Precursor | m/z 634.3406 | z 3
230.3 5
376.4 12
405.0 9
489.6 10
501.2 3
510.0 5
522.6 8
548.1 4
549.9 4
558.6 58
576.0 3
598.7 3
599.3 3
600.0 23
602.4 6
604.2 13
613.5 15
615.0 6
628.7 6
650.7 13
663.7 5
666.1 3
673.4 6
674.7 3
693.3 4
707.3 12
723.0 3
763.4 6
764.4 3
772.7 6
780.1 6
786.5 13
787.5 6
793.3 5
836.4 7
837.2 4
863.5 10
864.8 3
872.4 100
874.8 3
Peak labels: 376.4 -> y1 | 602.4 -> y3 | 673.4 -> y4 | 786.5 -> y5 | 558.6 -> b8^2 | 615.0 -> b9^2 | 650.7 -> b10^2 | 707.3 -> b11^2 | 763.4 -> b12^2 | 489.6 -> b7^2 or y2 | 787.5 -> y5 M+1
Interpretation: [TMT6plex]-SC[Carbamidomethyl]VAC[Carbamidomethyl]GNDIALIK[TMT6plex] and a sodium ion in place of a proton (+21.982 Da), position not fixed by the fragments
Conf.: fairly confident
Observed mass: 1900.000 Da

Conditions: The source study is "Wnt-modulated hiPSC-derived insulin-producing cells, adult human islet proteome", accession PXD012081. The sample is from Homo sapiens. Recorded for this sample: run type: fraction series; material: hiPSC-derived pancreatic endocrine cells and adult pancreatic islets (mixed in TMT pool); extract: basic pH reversed-phase peptide fraction. Digested with trypsin. How were the spectra acquired? On Orbitrap Fusion, using CID. Fragment tolerance: 0.5 m/z.